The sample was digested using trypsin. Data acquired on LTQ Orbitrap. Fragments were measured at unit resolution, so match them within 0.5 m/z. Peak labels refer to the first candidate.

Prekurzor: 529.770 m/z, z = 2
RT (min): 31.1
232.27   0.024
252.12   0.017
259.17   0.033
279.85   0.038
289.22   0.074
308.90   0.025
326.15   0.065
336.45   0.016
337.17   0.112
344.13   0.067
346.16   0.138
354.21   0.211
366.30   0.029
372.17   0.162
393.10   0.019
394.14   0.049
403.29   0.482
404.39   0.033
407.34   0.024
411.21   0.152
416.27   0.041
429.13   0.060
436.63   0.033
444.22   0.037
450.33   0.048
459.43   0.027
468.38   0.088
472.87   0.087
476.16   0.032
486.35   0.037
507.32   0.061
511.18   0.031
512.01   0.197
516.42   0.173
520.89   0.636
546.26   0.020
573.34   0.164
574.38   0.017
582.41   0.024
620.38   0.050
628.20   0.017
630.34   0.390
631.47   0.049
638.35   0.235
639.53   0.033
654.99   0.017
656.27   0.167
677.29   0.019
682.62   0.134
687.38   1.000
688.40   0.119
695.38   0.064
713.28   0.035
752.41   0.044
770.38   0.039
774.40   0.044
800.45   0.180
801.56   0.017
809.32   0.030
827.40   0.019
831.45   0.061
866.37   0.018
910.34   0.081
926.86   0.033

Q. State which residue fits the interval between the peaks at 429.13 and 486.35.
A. Difference 57.22, in line with glycine (G) (residue mass 57.02).

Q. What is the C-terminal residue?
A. The residue is arginine (R).

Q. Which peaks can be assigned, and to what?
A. y2 +GR = 232.27; y3 +G = 289.22; y5 +GL = 459.43; y6 +G = 516.42; y7 +G = 573.34; y8 +G = 630.34; y9 +G = 687.38; y10 +S = 774.40; y11 +G = 831.45; y11++ = 416.27; y12++ +L = 472.87; b5 = 372.17; b6 +G = 429.13; b7 +G = 486.35; b11 = 770.38; b12 +G = 827.40; b5-H2O = 354.21; b6-H2O = 411.21; b11-H2O = 752.41; b12-H2O = 809.32; prec-H2O++ = 520.89; y7 13C = 574.38; y8 13C = 631.47; y9 13C = 688.40

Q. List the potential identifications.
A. {"GGLGSGGGGGLGGR": "98%"}

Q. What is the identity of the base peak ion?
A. m/z 687.38 is identified as y9, representing the last 9 residues (GGGGGLGGR), charge 1+.